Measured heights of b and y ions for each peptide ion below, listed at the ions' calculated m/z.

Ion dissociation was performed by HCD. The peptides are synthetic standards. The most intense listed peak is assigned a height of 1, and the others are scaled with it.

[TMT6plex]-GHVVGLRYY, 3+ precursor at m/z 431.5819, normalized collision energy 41
    182.081 ... 0.02 (y1)
    212.629 ... 0.11 (b2 2+)
    287.192 ... 0.45 (b1)
    345.145 ... 0.04 (y2)
    424.251 ... 1.00 (b2)
    501.246 ... 0.03 (y3)
    523.319 ... 0.07 (b3)
    614.330 ... 0.02 (y4)
    671.351 ... 0.29 (y5)
    770.420 ... 0.17 (y6)
    869.488 ... 0.02 (y7)

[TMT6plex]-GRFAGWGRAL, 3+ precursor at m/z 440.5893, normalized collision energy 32
    132.102 ... 0.32 (y1)
    203.139 ... 0.21 (y2)
    222.150 ... 0.47 (b2 2+)
    295.684 ... 0.09 (b3 2+)
    301.674 ... 0.10 (y5 2+)
    330.185 ... 0.04 (y6 2+)
    331.203 ... 0.08 (b4 2+)
    359.240 ... 0.04 (y3)
    359.714 ... 0.12 (b5 2+)
    416.262 ... 0.87 (y4)
    452.753 ... 0.29 (b6 2+)
    481.264 ... 0.32 (b7 2+)
    517.288 ... 0.04 (y9 2+)
    602.341 ... 0.39 (y5)
    659.362 ... 1.00 (y6)
    730.399 ... 0.28 (y7)
    877.468 ... 0.18 (y8)

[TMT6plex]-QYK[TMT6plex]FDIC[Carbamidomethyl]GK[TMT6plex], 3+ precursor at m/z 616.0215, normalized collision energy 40
    120.081 ... 0.09 (immonium F)
    358.229 ... 0.42 (b1)
    376.276 ... 0.19 (y1)
    433.297 ... 0.30 (y2)
    439.779 ... 0.12 (b3 2+)
    513.313 ... 0.05 (b4 2+)
    521.292 ... 0.15 (b2)
    570.826 ... 1.00 (b5 2+)
    593.328 ... 0.42 (y3)
    627.368 ... 0.04 (b6 2+)
    663.386 ... 0.05 (y7 2+)
    706.412 ... 0.53 (y4)
    744.918 ... 0.21 (y8 2+)
    821.439 ... 0.22 (y5)
    968.507 ... 0.25 (y6)
    1025.618 ... 0.02 (b4)
    1140.645 ... 0.15 (b5)

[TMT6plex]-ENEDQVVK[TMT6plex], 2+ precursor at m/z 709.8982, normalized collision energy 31
    359.213 ... 0.29 (b1)
    376.276 ... 0.73 (y1)
    473.256 ... 0.08 (b2)
    475.344 ... 0.28 (y2)
    574.413 ... 0.17 (y3)
    602.298 ... 0.27 (b3)
    702.471 ... 0.92 (y4)
    717.325 ... 1.00 (b4)
    817.498 ... 0.25 (y5)
    845.384 ... 0.25 (b5)
    944.452 ... 0.39 (b6)
    1043.521 ... 0.57 (b7)
    1060.584 ... 0.30 (y7)

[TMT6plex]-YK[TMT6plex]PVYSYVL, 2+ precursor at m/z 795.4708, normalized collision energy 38
    132.102 ... 0.01 (y1)
    231.170 ... 0.07 (y2)
    393.234 ... 0.07 (b1)
    473.810 ... 0.29 (b4 2+)
    555.342 ... 0.45 (b5 2+)
    598.858 ... 1.00 (b6 2+)
    599.358 ... 0.38 (y8 2+)
    680.389 ... 0.39 (b7 2+)
    729.924 ... 0.09 (b8 2+)
    750.491 ... 0.11 (b2)
    946.613 ... 0.04 (b4)
    1109.676 ... 0.03 (b5)
    1196.708 ... 0.06 (b6)
    1197.708 ... 0.03 (y8)
    1359.771 ... 0.02 (b7)

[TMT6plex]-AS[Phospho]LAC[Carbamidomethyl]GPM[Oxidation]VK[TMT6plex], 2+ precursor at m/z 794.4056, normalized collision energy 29
    301.207 ... 0.63 (b1)
    376.276 ... 1.00 (y1)
    468.206 ... 0.31 (b2)
    468.746 ... 0.03 (y6 2+)
    475.344 ... 0.27 (y2)
    581.290 ... 0.12 (b3)
    652.327 ... 0.47 (b4)
    719.432 ... 0.21 (y4)
    776.454 ... 0.41 (y5)
    812.357 ... 0.19 (b5)
    869.379 ... 0.14 (b6)
    936.484 ... 0.35 (y6)
    1007.522 ... 0.26 (y7)
    1120.606 ... 0.22 (y8)
    1212.536 ... 0.08 (b9)

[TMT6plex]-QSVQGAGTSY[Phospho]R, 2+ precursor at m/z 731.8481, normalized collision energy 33
    175.119 ... 0.51 (y1)
    358.229 ... 1.00 (b1)
    418.149 ... 0.10 (y2)
    445.261 ... 0.47 (b2)
    505.181 ... 0.06 (y3)
    544.329 ... 0.57 (b3)
    606.228 ... 0.08 (y4)
    663.250 ... 0.24 (y5)
    672.388 ... 0.65 (b4)
    729.409 ... 0.26 (b5)
    734.287 ... 0.17 (y6)
    791.308 ... 0.52 (y7)
    800.446 ... 0.37 (b6)
    857.468 ... 0.19 (b7)
    919.367 ... 0.08 (y8)
    958.516 ... 0.19 (b8)
    1018.435 ... 0.21 (y9)
    1045.548 ... 0.12 (b9)
    1105.467 ... 0.69 (y10)
    1288.577 ... 0.22 (b10)

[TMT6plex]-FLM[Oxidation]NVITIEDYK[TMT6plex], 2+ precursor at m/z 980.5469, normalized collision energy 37
    376.276 ... 0.39 (y1)
    377.239 ... 0.65 (b1)
    490.323 ... 0.44 (b2)
    539.339 ... 1.00 (y2)
    637.358 ... 0.09 (b3)
    654.366 ... 0.28 (y3)
    751.401 ... 0.16 (b4)
    783.409 ... 0.26 (y4)
    850.469 ... 0.13 (b5)
    896.493 ... 0.19 (y5)
    963.553 ... 0.09 (b6)
    997.540 ... 0.40 (y6)
    1064.601 ... 0.06 (b7)
    1110.624 ... 0.31 (y7)
    1209.693 ... 0.09 (y8)
    1306.728 ... 0.03 (b9)
    1323.736 ... 0.13 (y9)
    1421.755 ... 0.04 (b10)
    1584.818 ... 0.02 (b11)

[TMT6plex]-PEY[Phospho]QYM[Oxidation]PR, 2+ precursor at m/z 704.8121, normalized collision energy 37
    175.119 ... 0.34 (y1)
    272.172 ... 1.00 (y2)
    327.223 ... 0.01 (b1)
    419.207 ... 0.06 (y3)
    456.266 ... 0.33 (b2)
    582.270 ... 0.02 (y4)
    699.295 ... 0.20 (b3)
    827.354 ... 0.45 (b4)
    953.359 ... 0.02 (y6)
    990.417 ... 0.40 (b5)
    1137.453 ... 0.08 (b6)

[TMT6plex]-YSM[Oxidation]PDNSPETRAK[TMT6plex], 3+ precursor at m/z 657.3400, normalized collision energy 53
    302.211 ... 0.18 (y3 2+)
    352.734 ... 0.53 (y4 2+)
    376.276 ... 0.72 (y1)
    393.234 ... 0.98 (b1)
    447.313 ... 0.85 (y2)
    465.782 ... 0.20 (y6 2+)
    480.266 ... 1.00 (b2)
    509.298 ... 0.07 (y7 2+)
    566.320 ... 0.18 (y8 2+)
    603.414 ... 0.03 (y3)
    623.833 ... 0.02 (y9 2+)
    627.301 ... 0.09 (b3)
    672.359 ... 0.05 (y10 2+)
    704.462 ... 0.11 (y4)
    930.557 ... 0.09 (y6)
    1017.589 ... 0.03 (y7)
    1131.632 ... 0.05 (y8)
    1246.659 ... 0.02 (y9)
    1343.712 ... 0.01 (y10)

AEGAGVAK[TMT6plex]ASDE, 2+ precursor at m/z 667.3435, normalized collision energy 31
    148.060 ... 0.04 (y1)
    201.087 ... 0.20 (b2)
    258.108 ... 0.35 (b3)
    263.087 ... 0.11 (y2)
    329.146 ... 0.11 (b4)
    350.119 ... 0.05 (y3)
    386.167 ... 0.07 (b5)
    421.157 ... 0.08 (y4)
    425.229 ... 0.02 (y6 2+)
    474.764 ... 0.03 (y7 2+)
    485.235 ... 0.09 (b6)
    492.787 ... 0.03 (b9 2+)
    503.274 ... 0.05 (y8 2+)
    536.303 ... 0.02 (b10 2+)
    538.793 ... 0.03 (y9 2+)
    556.273 ... 0.02 (b7)
    567.304 ... 0.10 (y10 2+)
    593.817 ... 0.03 (b11 2+)
    631.825 ... 0.02 (y11 2+)
    778.414 ... 0.35 (y5)
    849.452 ... 1.00 (y6)
    913.530 ... 0.12 (b8)
    948.520 ... 0.16 (y7)
    984.568 ... 0.05 (b9)
    1005.541 ... 0.53 (y8)
    1071.600 ... 0.01 (b10)
    1076.578 ... 0.05 (y9)
    1133.600 ... 0.22 (y10)

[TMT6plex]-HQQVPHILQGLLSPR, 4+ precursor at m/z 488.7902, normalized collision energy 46
    136.589 ... 0.01 (y2 2+)
    175.119 ... 0.48 (y1)
    184.118 ... 0.07 (b1 2+)
    248.147 ... 0.15 (b2 2+)
    272.172 ... 0.28 (y2)
    312.177 ... 0.90 (b3 2+)
    319.514 ... 0.02 (b6 3+)
    359.204 ... 0.40 (y3)
    361.711 ... 0.65 (b4 2+)
    367.229 ... 0.43 (b1)
    410.237 ... 0.12 (b5 2+)
    442.272 ... 0.04 (y8 2+)
    472.288 ... 0.49 (y4)
    478.767 ... 0.50 (b6 2+)
    494.291 ... 0.02 (b11 3+)
    495.288 ... 0.38 (b2)
    535.309 ... 0.05 (b7 2+)
    585.372 ... 0.09 (y5)
    591.851 ... 0.02 (b8 2+)
    623.346 ... 0.70 (b3)
    642.393 ... 0.20 (y6)
    722.415 ... 1.00 (b4)
    770.452 ... 0.09 (y7)
    819.467 ... 0.02 (b5)
    883.536 ... 0.07 (y8)
    956.526 ... 0.05 (b6)
    996.620 ... 0.03 (y9)

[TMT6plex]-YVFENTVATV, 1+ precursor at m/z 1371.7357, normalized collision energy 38
    393.234 ... 1.00 (b1)
    492.302 ... 0.70 (b2)
    639.370 ... 0.32 (b3)
    768.413 ... 0.32 (b4)
    882.456 ... 0.30 (b5)
    983.504 ... 0.17 (b6)
    1082.572 ... 0.05 (b7)
    1153.609 ... 0.03 (b8)

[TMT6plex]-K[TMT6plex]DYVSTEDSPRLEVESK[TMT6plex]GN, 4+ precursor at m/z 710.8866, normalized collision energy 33
    351.731 ... 1.00 (b2 2+)
    433.263 ... 0.18 (b3 2+)
    482.797 ... 0.18 (b4 2+)
    526.313 ... 0.09 (b5 2+)
    634.372 ... 0.09 (y4)
    641.358 ... 0.09 (b7 2+)
    660.354 ... 0.09 (b13 3+)
    698.872 ... 1.00 (b8 2+)
    722.901 ... 0.73 (y11 2+)
    742.388 ... 0.09 (b9 2+)
    895.460 ... 0.36 (y14 2+)
    938.976 ... 0.09 (y15 2+)
    1070.042 ... 0.09 (y17 2+)